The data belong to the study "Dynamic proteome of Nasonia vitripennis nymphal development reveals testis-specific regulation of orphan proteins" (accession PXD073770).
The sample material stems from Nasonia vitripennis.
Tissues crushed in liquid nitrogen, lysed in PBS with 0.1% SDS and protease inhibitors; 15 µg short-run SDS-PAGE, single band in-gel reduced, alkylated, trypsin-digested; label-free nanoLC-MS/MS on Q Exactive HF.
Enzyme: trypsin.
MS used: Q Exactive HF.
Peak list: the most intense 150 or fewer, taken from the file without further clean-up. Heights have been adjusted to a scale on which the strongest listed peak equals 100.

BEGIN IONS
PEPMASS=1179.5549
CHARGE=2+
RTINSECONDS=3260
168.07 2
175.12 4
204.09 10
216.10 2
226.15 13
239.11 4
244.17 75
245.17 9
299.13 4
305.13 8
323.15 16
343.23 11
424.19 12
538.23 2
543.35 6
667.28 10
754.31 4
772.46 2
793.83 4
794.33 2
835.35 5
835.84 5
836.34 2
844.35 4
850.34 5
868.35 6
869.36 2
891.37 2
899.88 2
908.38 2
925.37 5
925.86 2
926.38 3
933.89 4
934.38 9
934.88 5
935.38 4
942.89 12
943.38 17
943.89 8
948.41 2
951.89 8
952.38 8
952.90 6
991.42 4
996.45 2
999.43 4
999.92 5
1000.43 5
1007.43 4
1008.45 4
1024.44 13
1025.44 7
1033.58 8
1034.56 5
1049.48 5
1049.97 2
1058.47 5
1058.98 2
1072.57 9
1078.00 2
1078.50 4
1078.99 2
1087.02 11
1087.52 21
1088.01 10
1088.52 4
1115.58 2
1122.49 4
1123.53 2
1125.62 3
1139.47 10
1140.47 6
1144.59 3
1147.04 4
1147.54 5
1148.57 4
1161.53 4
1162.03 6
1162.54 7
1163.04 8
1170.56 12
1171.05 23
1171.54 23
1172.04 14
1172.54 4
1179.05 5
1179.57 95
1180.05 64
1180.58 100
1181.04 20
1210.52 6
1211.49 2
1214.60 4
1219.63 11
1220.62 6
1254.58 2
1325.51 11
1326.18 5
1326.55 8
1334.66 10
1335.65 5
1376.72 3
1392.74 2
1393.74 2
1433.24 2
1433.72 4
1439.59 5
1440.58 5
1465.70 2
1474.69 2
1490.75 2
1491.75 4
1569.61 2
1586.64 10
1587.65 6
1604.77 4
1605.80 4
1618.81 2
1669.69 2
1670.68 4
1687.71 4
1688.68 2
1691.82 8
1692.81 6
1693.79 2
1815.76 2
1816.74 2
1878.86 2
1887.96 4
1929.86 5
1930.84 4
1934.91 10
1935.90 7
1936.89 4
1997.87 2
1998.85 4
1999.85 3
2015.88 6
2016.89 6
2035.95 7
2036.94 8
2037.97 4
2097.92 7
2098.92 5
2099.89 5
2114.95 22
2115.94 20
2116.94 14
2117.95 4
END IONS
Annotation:
y2: 244.17
y3: 343.23
y5: 543.35
y7: 772.46
y9: 1033.58
y11: 1219.63
y12: 1334.66
y13: 1433.72
y14: 1490.75
y15: 1604.77
y16: 1691.82
y19: 1934.91
y20: 2035.95
y21(2+): 1087.02
b3: 323.15
b4: 424.19
b6: 538.23
b7: 667.28
b8: 754.31
b9: 868.35
b10: 925.37
b11: 1024.44
b12: 1139.47
b13: 1210.52
b14: 1325.51
b15: 1439.59
b16: 1586.64
b16(2+): 793.83
b17: 1687.71
b17(2+): 844.35
b18: 1815.76
b18(2+): 908.38
b19(2+): 951.89
b20: 2015.88
b20(2+): 1008.45
b21: 2114.95
y2-H2O: 226.15
y21-H2O(2+): 1078.00
y21-NH3(2+): 1078.50
b3-H2O: 305.13
b9-H2O: 850.34
b11-NH3: 1007.43
b16-NH3: 1569.61
b17-H2O: 1669.69
b17-NH3: 1670.68
b17-H2O(2+): 835.35
b18-NH3(2+): 899.88
b19-H2O(2+): 942.89
b19-NH3(2+): 943.38
b20-H2O: 1997.87
b20-NH3: 1998.85
b20-H2O(2+): 999.43
b20-NH3(2+): 999.92
b21-NH3: 2097.92
a11: 996.45
prec-H2O(2+): 1170.56
prec-NH3(2+): 1171.05
int(QS): 216.10
int(HT): 239.11
y2 13C: 245.17
b16(2+) 13C: 794.33
b9 13C: 869.36
b10 13C: 926.38
b19-NH3(2+) 13C: 943.89
b19(2+) 13C: 952.38
b20-NH3(2+) 13C: 1000.43
b11 13C: 1025.44
y21-NH3(2+) 13C: 1078.99
y21(2+) 13C: 1087.52
y21(2+) 13C2: 1088.01
y21(2+) 13C3: 1088.52
b12 13C: 1140.47
y11 13C: 1220.62
b16 13C: 1587.65
y16 13C: 1692.81
y19 13C: 1935.90
y19 13C2: 1936.89
b20-NH3 13C: 1999.85
b20 13C: 2016.89
y20 13C: 2036.94
b21-NH3 13C: 2098.92
b21 13C: 2115.94
b21 13C2: 2116.94
b21 13C3: 2117.95
Proposed peptide: NAHTGGESNGVDADNFTQSLVPK, very high, 99%
Molecular formula: C98H152N30O38; Precursor error: +2.9 ppm; Matched intensity: 54%; Bonds covered: 19 of 22; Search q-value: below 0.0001; Order not shown by the fragments: N1-A2, P22-K23